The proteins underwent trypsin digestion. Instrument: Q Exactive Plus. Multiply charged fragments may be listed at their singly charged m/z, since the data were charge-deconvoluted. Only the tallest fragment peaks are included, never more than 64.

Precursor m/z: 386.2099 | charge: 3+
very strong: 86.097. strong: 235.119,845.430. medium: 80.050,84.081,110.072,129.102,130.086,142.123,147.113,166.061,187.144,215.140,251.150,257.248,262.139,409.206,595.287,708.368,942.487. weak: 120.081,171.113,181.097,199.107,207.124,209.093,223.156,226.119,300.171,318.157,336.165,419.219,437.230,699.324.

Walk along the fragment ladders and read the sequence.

The precursor at m/z 386.2099 with charge 3+ has a neutral mass of 1155.608 Da.

The y ladder begins at 19.018 (water plus a proton) and is read from the C-terminus:
y1 147.113: +128.095 = K
y2 262.139: +115.026 = D
y3 409.206: +147.067 = F
y4 595.287: +186.081 = W
y5 708.368: +113.081 = L/I
y6 845.430: +137.062 = H
y7 942.487: +97.057 = P
Last y ion to MH+: 214.13 = a mass that would fit L/I + T

Putting the steps together: {214.13}PHLWFDK. This is not a full sequence. L = Leu or Ile.

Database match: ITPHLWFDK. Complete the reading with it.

Gap 214.13 -> IT (214.132)
Calculated mass 1155.608 Da; observed 1155.608 Da.

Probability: 99%
Ions assigned:
84.081 → imm. K-NH3
86.097 → imm. L/I
110.072 → imm. H
120.081 → imm. F
129.102 → y1-H2O
130.086 → y1-NH3
147.113 → y1
171.113 → internal TP-CO
181.097 → internal TP-H2O
187.144 → a2
199.107 → internal TP
207.124 → internal PH-CO
215.140 → b2
223.156 → internal HL-CO
235.119 → internal PH
251.150 → internal HL
262.139 → y2
300.171 → internal LW
318.157 → internal TPH-H2O
336.165 → internal TPH
409.206 → y3
437.230 → internal HLW
595.287 → y4
708.368 → y5
845.430 → y6
942.487 → y7